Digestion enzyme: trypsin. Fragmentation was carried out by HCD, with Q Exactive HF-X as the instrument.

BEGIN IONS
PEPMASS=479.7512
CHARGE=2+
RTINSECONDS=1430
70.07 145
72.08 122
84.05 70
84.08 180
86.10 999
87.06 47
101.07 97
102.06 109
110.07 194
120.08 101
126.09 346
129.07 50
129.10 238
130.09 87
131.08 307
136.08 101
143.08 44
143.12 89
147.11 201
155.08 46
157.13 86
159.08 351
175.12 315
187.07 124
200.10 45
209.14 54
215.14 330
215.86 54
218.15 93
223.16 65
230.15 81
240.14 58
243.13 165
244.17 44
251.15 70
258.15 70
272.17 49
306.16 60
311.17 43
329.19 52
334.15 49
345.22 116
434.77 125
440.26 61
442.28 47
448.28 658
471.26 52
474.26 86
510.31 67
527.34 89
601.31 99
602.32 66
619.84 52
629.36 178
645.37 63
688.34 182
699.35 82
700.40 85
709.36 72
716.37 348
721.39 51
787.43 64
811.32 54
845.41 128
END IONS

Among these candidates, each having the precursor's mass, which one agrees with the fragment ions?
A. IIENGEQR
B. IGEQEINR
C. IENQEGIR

Best fit: C

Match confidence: very strong, 99%
Peak labels:
| m/z | ion |
|---|---|
| 175.12 | y1 |
| 345.22 | y3 |
| 474.26 | y4 |
| 602.32 | y5 |
| 716.37 | y6 |
| 845.41 | y7 |
| 243.13 | b2 |
| 699.35 | y6-NH3 |
| 215.14 | a2 |
| 329.19 | a3 |
| 84.05 | imm E-H2O |
| 86.10 | imm L/I |
| 87.06 | imm N |
| 101.07 | imm Q |
| 102.06 | imm E |